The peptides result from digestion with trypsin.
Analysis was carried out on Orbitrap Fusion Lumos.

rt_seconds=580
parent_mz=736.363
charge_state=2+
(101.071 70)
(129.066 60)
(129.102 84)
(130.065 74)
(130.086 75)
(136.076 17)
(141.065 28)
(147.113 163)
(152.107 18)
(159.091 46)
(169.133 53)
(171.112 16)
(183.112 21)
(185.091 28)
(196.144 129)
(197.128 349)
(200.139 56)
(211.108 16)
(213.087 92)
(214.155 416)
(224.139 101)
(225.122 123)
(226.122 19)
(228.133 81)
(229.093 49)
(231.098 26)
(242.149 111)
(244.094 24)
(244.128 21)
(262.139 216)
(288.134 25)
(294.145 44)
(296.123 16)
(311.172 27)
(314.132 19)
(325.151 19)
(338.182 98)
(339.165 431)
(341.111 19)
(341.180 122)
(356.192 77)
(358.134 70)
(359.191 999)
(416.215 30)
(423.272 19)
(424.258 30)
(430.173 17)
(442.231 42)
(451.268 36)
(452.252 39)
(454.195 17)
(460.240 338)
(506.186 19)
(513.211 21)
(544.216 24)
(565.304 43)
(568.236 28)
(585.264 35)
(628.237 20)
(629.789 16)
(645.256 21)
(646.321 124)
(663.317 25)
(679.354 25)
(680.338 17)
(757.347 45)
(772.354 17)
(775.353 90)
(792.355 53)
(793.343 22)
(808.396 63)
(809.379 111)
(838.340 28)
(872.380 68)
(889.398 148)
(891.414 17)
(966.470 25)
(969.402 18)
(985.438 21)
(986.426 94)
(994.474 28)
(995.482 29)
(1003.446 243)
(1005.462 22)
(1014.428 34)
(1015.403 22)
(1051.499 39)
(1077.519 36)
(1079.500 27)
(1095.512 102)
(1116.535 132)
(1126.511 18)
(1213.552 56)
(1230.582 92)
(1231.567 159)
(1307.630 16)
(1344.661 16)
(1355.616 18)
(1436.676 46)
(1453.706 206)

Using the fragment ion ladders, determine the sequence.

Precursor m/z 736.363 at 2+ works out to 1470.711 Da neutral mass.

y ions: C-terminus first, starting mass water plus a proton (19.018):
y1 147.113: +128.095 = K
y2 262.139: +115.026 = D
y3 359.191: +97.052 = P
y4 460.240: +101.049 = T
y5 646.321: +186.081 = W
y6 775.353: +129.032 = E
y7 889.398: +114.045 = N
y8 1003.446: +114.048 = N
y9 1116.535: +113.089 = L/I
y10 1230.582: +114.047 = N
Intact peptide (MH+) less the final y ion: 241.14 = a gap that fits L/I + Q (order open)

From a start of one proton (1.007), the b ions read from the N-terminal end:
b2 242.149: +241.142 = a gap that fits L/I + Q (order open)
b3 356.192: +114.043 = N

Partial sequence: [241.142]NLNNEWTPDK. Each L may be isoleucine.

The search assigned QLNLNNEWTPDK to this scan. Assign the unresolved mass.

QL weighs 241.143, for the gap of 241.142.
Peptide mass: 1470.710 Da (calculated).

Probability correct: 99%
Ions assigned:
101.071 → a1+
129.102 → y1-H2O+
130.086 → y1-NH3+
147.113 → y1+
159.091 → immonium W
185.091 → int PD-CO
200.139 → int LN-CO
213.087 → int PD
214.155 → a2+
224.139 → b2-H2O+
225.122 → b2-NH3+
228.133 → int LN
229.093 → int NN
242.149 → b2+
244.094 → int NE
244.128 → y2-H2O+
262.139 → y2+
288.134 → int WT
296.123 → int TPD-H2O
314.132 → int TPD
338.182 → b3-H2O+
339.165 → b3-NH3+
341.180 → y3-H2O+
356.192 → b3+
358.134 → int NNE
359.191 → y3+
430.173 → int NEW
442.231 → y4-H2O+
451.268 → b4-H2O+
452.252 → b4-NH3+
460.240 → y4+
544.216 → int NNEW
565.304 → b5-H2O+
646.321 → y5+
679.354 → b6-H2O+
680.338 → b6-NH3+
757.347 → y6-H2O+
775.353 → y6+
808.396 → b7-H2O+
809.379 → b7-NH3+
872.380 → y7-NH3+
889.398 → y7+
985.438 → y8-H2O+
986.426 → y8-NH3+
994.474 → b8-H2O+
995.482 → b8-H2O+ isotope
1003.446 → y8+
1095.512 → b9-H2O+
1116.535 → y9+
1213.552 → y10-NH3+
1230.582 → y10+